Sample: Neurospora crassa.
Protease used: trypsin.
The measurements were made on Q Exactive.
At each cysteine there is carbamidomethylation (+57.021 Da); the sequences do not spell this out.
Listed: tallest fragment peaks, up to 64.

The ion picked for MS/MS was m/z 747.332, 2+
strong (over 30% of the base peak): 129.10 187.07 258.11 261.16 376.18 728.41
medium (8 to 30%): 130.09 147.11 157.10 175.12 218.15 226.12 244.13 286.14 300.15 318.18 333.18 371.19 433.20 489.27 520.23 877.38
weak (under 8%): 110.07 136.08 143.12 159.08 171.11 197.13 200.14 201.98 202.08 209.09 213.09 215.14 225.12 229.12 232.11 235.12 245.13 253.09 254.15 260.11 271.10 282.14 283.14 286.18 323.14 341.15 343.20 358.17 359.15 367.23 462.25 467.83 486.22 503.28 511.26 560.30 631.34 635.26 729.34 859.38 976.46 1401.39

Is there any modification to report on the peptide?
Yes. The peptide carries the following: deamidation on N11.

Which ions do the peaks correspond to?
  147.11 y1
  261.16 y2
  318.18 y3
  433.20 y4
  520.23 y5
  635.26 y6
  877.38 y8
  976.46 y9
  157.10 b2
  358.17 b4
  130.09 y1-NH3
  244.13 y2-NH3
  859.38 y8-H2O
  341.15 b4-NH3
  129.10 a2

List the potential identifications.
GVNSCVELDSN(deam)GNK
Estimated confidence: 0.98

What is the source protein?
HMA domain-containing protein (NCU03368, Q1K4Z9), residues 73 to 86.

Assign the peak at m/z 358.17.
The peak at m/z 358.17 belongs to b4, i.e. the first 4 residues (GVNS), charge 1+.

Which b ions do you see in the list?
b2 and b4.